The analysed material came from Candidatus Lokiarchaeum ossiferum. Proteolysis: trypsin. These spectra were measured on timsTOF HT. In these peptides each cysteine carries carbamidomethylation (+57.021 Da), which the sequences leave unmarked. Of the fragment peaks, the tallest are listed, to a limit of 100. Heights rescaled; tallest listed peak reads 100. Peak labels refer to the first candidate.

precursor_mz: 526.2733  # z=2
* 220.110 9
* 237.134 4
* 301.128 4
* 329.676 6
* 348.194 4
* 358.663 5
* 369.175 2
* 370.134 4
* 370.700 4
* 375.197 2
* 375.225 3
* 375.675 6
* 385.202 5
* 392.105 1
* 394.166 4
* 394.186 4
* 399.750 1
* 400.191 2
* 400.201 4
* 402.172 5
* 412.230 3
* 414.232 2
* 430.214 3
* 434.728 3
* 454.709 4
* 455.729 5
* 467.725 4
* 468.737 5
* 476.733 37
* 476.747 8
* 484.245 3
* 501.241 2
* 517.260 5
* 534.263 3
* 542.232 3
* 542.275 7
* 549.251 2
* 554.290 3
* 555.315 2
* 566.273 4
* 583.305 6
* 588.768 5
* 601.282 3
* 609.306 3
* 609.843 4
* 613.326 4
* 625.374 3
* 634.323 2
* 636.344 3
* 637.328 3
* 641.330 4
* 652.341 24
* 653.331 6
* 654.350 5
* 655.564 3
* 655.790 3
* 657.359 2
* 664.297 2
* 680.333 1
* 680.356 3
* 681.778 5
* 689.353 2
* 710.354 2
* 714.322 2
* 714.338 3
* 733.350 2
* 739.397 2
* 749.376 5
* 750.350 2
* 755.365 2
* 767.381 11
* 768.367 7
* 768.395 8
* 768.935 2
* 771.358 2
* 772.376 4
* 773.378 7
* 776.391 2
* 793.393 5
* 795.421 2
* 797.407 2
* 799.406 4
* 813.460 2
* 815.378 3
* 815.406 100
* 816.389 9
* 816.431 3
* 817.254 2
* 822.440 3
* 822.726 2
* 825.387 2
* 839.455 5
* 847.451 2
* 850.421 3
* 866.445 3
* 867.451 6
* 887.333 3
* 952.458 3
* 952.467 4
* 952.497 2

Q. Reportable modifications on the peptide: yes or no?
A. No.

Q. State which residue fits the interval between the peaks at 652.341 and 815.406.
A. The gap comes to 163.065. The residue that fits is tyrosine (Y), residue mass 163.063.

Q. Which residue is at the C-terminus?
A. It is arginine (R).

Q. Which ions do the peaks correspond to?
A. y5 at 652.341, y6 +Y at 815.406, y7 +H at 952.467, y7²⁺ at 476.733, b2 +VH at 237.134, b3 +Y at 400.201, b4 +T at 501.241, b5 +Y at 664.297, y4-NH3 at 534.263, y5-H2O at 634.323, y6-H2O at 797.407, y7-H2O²⁺ at 467.725, b7-H2O²⁺ at 430.214, prec-H2O²⁺ at 517.260

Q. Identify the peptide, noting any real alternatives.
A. VHYTYNVR
Estimated confidence: 95%

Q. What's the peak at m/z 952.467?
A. m/z 952.467 is identified as y7, representing the last 7 residues (HYTYNVR), charge 1+.

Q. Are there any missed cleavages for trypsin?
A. Zero.

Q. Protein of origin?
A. SnRNP Sm-like protein (NEF87_001883, A0ABY6HQ02), residues 50 to 57.